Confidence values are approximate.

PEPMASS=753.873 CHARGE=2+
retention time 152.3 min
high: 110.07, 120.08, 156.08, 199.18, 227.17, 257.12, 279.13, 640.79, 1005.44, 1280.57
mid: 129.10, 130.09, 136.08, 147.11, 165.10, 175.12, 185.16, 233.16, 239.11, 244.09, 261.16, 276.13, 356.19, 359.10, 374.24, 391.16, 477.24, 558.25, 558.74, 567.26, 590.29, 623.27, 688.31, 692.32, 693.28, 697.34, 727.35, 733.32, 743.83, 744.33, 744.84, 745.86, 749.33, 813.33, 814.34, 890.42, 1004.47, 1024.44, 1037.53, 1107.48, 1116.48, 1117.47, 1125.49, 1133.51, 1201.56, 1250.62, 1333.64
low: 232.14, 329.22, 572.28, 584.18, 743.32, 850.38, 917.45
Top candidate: ILFQDYHSFVTH
How sure: confident
Mods: none | Chemical formula: C72H99N17O19 | Matched intensity: 70% | Protein: RAS guanyl-releasing protein 2 (RASGRP2, Q7LDG7) | Protein positions: 173-184 | Order not fixed by the main ion series: S8-F9
Identified fragments:
- imm(H), 110.07
- imm(F), 120.08
- imm(Y), 136.08
- y1, 156.08
- a2, 199.18
- b2, 227.17
- internal-LF-CO, 233.16
- y2-H2O, 239.11
- internal-QD, 244.09
- y2, 257.12
- internal-LF, 261.16
- internal-FQ, 276.13
- y3, 356.19
- b3, 374.24
- internal-FQD, 391.16
- y9-H2O 2+, 558.25
- y9-NH3 2+, 558.74
- y9 2+, 567.26
- y5-H2O, 572.28
- y5, 590.29
- y10 2+, 640.79
- y11 2+, 697.34
- y6, 727.35
- y7, 890.42
- b7, 917.45
- y8, 1005.44
- y9-NH3, 1116.48
- b10, 1250.62
- y10, 1280.57

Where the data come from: The sample was prepared from Homo sapiens. Fragmentation | HCD.